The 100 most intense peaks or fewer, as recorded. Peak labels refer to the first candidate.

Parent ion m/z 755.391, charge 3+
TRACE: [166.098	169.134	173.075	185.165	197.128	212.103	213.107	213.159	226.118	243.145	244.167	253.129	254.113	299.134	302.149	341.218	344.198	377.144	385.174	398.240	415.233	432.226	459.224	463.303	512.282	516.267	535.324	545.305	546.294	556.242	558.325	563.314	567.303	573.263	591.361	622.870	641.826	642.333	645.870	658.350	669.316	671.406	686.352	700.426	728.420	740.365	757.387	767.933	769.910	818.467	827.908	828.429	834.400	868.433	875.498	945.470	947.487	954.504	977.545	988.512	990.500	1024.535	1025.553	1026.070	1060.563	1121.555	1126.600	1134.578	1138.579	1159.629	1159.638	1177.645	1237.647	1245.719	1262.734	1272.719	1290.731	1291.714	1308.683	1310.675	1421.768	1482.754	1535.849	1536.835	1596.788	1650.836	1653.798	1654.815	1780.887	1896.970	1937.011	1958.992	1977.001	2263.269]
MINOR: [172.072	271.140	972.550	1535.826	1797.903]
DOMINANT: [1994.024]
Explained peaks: 244.167 y2 +PK, 341.218 y3 +P, 398.240 y4 +G, 512.282 y5 +N, 868.433 y8 +PC(+57.02)V, 1024.535 y9 +R, 1138.579 y10 +N, 1237.647 y11 +V, 1308.683 y12 +A, 1421.768 y13 +L, 1650.836 y15 +DN, 1797.903 y16 +F, 1896.970 y17 +V, 1994.024 y18 +P, 172.072 b2 +NG, 271.140 b3 +V, 1121.555 y10-NH3, 1780.887 y16-NH3, 1977.001 y18-NH3, 988.512 y18-H2O++, 253.129 b3-H2O, 254.113 b3-NH3, 243.145 a3, 169.134 internal VP-CO, 197.128 internal VP, 344.198 internal PVF, 377.144 internal FDN, 459.224 internal PVFD, 573.263 internal PVFDN, 686.352 internal PVFDNL, 173.075 b2 iso1
Leading candidate: NGVPVFDNLAVNRPC(+57.02)VNGPPK
Assignment confidence: 0.99
Modified residues: carbamidomethylation on C15 | Molecular formula: C99H158N30O29S | Monoisotopic mass: 2263.1532 Da | Cleavages seen: 15 of 20 | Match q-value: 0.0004 | Protein match: 3-keto-disaccharide hydrolase domain-containing protein (NEMVEDRAFT_v1g246689, A7SQ30) | Location: 486-506 | Taxon: Nematostella vectensis | Measured neutral mass: 2263.151 Da | Stretches of unproven order: N1-G2, D7-N8, P14-V16, P20-K21

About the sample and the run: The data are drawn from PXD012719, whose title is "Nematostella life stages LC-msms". The sample comes from Nematostella vectensis. Digest: trypsin. The mass spectrometer was Q Exactive. Fragments with a clear isotope pattern were recalculated as singly charged ions.